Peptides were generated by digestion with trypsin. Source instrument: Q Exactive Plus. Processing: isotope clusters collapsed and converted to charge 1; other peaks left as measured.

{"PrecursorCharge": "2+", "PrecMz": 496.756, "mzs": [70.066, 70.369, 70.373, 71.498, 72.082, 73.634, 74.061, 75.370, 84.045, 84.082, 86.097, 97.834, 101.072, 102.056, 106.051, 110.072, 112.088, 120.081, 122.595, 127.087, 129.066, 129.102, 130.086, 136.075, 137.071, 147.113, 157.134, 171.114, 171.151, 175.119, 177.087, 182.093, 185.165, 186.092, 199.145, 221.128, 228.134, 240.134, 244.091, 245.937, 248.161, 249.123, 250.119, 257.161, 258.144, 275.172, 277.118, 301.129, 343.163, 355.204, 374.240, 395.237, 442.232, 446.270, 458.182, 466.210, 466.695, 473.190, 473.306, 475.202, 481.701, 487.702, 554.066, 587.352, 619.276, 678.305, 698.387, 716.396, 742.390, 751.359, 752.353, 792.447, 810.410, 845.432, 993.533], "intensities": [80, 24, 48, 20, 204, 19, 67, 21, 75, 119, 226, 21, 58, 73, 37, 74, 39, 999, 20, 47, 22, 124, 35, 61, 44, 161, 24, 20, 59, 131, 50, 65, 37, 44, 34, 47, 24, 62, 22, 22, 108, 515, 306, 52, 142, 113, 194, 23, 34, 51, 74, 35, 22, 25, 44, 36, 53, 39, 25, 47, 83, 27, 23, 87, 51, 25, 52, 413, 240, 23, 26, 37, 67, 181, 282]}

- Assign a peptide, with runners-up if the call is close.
  FEENVVQK - 0.99

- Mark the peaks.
  120.081 [immonium F], 249.123 [a2], 716.396 [y6], 72.082 [immonium V], 277.118 [b2], 845.432 [y7], 147.113 [y1], 258.144 [y2-NH3], 129.102 [y1-H2O], 84.082 [immonium K-NH3], 275.172 [y2], 587.352 [y5], 84.045 [immonium E-H2O], 374.240 [y3], 102.056 [immonium E], 171.151 [int. VV-CO], 101.072 [immonium Q], 257.161 [y2-H2O], 698.387 [y6-H2O], 619.276 [b5], 130.086 [y1-NH3], 199.145 [int. VV], 343.163 [int. ENV], 473.306 [y4], 228.134 [int. VQ], 244.091 [int. EN], 442.232 [int. ENVV]

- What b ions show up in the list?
  b2 and b5.

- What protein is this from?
  Chaperone protein DnaK (dnaK, Q9HV43), residues 77 to 84.

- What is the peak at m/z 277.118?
  Identity of m/z 277.118: b2 - the first 2 residues (FE), charge 1+.